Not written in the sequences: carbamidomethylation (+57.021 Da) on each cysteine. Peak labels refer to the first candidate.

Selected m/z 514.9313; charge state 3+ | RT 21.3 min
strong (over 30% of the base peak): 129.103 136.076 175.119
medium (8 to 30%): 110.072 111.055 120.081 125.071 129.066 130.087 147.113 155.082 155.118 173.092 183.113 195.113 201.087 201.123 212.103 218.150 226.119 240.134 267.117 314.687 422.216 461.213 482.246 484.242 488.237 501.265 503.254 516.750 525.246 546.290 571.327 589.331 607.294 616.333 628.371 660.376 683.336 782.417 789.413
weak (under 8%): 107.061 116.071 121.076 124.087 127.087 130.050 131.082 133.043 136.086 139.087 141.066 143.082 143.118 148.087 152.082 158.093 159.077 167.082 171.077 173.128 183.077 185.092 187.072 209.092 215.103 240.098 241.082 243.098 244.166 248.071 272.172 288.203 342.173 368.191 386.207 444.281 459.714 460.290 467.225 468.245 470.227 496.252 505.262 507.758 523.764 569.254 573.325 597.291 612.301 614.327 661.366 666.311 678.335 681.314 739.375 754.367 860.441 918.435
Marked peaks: 147.113 = y1, 460.290 = y4, 589.331 = y5, 660.376 = y6, 789.413 = y7, 860.441 = y8, 155.118 = b1, 484.242 = b4, 612.301 = b5, 683.336 = b6, 342.173 = b6++, 754.367 = b7, 129.103 = y1-H2O, 130.087 = y1-NH3, 571.327 = y5-H2O, 386.207 = y7-H2O++, 422.216 = y8-NH3++, 666.311 = b6-NH3, 569.254 = b11-NH3++
Sequence: (+26)-KDDVQAAEAEANKK (0.60)
Observed mass: 1541.772 Da

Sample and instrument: Species listed for the study: Homo sapiens and Mus musculus. The sample: strain: hiPSC-derived induced neurons; material: induced neurons; time: 3 weeks; extract: postsynaptic density fraction. For digestion, trypsin was used. The mass spectrometer used was Q Exactive, with HCD as the fragmentation method.